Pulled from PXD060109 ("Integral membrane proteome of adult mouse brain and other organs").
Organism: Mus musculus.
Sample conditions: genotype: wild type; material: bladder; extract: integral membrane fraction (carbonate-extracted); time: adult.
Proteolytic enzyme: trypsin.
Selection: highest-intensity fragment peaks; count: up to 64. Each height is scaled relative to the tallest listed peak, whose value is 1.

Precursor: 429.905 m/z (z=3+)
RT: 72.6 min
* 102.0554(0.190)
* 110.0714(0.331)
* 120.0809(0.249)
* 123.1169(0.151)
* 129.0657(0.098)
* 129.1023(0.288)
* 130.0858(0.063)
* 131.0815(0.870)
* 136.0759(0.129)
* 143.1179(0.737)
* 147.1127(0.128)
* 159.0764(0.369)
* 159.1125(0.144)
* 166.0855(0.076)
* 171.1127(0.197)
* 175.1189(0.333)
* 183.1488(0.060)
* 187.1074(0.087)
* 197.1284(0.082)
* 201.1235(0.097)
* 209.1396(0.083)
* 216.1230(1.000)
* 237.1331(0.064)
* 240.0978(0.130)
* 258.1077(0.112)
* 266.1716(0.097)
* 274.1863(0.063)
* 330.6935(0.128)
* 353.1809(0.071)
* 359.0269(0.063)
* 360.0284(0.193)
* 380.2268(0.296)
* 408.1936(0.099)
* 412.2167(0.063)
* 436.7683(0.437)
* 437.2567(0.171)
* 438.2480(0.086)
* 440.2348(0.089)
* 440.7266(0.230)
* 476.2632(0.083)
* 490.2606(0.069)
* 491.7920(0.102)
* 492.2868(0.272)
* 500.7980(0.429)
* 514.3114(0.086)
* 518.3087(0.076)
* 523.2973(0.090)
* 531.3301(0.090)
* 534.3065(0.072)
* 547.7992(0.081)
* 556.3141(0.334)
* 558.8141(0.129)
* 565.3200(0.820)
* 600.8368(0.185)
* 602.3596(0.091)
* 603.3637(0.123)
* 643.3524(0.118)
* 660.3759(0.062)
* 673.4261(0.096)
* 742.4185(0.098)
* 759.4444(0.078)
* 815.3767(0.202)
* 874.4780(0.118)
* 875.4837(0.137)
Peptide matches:
  SAEQIVESIRR | very strong, 99%
Modifications: none | Matched intensity: 47% | From protein: Protein SCO2 homolog, mitochondrial (Sco2, Q8VCL2) | Position in protein: 235-245 | Organism: Mus musculus
Fragment annotation: y1 = 175.1189, y4 = 531.3301, y4²⁺ = 266.1716, y5 = 660.3759, y5²⁺ = 330.6935, y6 = 759.4444, y6²⁺ = 380.2268, y7²⁺ = 436.7683, y8²⁺ = 500.7980, y9²⁺ = 565.3200, y10²⁺ = 600.8368, b2 = 159.0764, y4-NH3 = 514.3114, y5-NH3 = 643.3524, y6-NH3 = 742.4185, y8-H2O²⁺ = 491.7920, y8-NH3²⁺ = 492.2868, y9-H2O²⁺ = 556.3141, a2 = 131.0815, SI internal = 201.1235, EQ-H2O internal = 240.0978, EQ internal = 258.1077, imm. E = 102.0554